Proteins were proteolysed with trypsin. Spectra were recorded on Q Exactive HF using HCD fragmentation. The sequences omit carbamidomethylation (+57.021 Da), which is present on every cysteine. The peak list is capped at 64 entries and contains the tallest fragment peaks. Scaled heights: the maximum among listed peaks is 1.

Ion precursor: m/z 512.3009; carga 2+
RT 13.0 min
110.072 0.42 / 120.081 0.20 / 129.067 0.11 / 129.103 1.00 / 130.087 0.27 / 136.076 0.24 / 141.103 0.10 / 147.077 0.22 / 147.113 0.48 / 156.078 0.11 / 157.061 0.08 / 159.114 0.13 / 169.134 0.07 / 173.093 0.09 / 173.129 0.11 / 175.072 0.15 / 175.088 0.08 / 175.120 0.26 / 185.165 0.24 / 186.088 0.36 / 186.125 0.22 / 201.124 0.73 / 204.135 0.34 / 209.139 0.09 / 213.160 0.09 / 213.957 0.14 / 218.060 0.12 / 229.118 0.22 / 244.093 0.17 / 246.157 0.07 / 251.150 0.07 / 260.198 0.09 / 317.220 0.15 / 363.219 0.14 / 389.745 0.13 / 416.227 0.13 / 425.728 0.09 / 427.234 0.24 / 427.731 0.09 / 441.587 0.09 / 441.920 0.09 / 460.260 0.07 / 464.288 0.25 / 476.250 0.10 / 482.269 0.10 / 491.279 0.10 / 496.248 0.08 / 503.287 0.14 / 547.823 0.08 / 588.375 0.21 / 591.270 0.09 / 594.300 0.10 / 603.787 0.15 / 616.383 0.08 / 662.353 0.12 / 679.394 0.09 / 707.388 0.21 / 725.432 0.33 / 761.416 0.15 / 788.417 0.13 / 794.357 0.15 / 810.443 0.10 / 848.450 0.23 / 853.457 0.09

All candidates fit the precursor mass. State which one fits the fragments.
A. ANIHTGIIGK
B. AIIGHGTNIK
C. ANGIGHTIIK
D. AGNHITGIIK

A = ANIHTGIIGK. Looking at matched b and y ions, we get 9 for A, 2 for B, 3 for C and 4 for D.

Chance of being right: 0.99
Peak labels: 129.103: y(1)-H2O | 147.113: y(1) | 110.072: imm. H | 186.088: b(2) | 204.135: y(2) | 725.432: y(7) | 130.087: y(1)-NH3 | 186.125: y(2)-H2O | 588.375: y(6) | 707.388: b(7) | 317.220: y(3) | 363.219: y(7)++ | 594.300: b(6) | 679.394: a(7)